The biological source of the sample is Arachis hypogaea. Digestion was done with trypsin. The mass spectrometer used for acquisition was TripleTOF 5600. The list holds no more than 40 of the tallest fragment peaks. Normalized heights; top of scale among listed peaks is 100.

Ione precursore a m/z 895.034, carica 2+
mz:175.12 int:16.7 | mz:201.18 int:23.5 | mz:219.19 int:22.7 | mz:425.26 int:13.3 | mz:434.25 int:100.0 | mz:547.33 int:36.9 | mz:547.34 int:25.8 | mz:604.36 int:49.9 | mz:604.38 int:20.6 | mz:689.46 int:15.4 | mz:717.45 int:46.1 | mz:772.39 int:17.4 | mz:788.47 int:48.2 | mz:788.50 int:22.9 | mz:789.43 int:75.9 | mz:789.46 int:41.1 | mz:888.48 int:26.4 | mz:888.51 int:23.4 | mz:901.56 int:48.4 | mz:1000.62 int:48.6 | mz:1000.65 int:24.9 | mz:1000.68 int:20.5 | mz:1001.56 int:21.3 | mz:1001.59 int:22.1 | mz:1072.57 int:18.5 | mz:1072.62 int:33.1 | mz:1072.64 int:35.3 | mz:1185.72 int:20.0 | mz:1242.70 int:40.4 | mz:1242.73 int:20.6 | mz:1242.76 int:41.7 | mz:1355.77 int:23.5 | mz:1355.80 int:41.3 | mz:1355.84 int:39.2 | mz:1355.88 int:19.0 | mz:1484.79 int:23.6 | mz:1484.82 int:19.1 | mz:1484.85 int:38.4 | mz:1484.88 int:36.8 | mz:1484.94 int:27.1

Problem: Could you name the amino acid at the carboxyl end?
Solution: Arginine [R].

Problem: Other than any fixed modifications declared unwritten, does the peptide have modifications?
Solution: Yes. Modification list: an iTRAQ 8-plex tag on the N-terminus.

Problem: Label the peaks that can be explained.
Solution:
- 175.12: y1
- 789.43: y7
- 888.48: y8
- 1001.59: y9
- 1072.62: y10
- 1185.72: y11
- 1242.73: y12
- 1355.80: y13
- 434.25: b1
- 547.34: b2
- 604.36: b3
- 717.45: b4
- 788.47: b5
- 901.56: b6
- 1000.62: b7
- 425.26: y4-NH3
- 772.39: y7-NH3

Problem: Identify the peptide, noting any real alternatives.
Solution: [+304.2054]-ELGIAIVPYSPLGR - 99%

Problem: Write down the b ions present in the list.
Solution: b1, b2, b3, b4, b5, b6 and b7.

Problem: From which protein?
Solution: NADP-dependent oxidoreductase domain-containing protein (Ahy_A06g027506, A0A445CNX1), residues 1219 to 1232; number of other genes with the same peptide: 1.

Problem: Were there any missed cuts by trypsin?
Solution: Zero missed sites.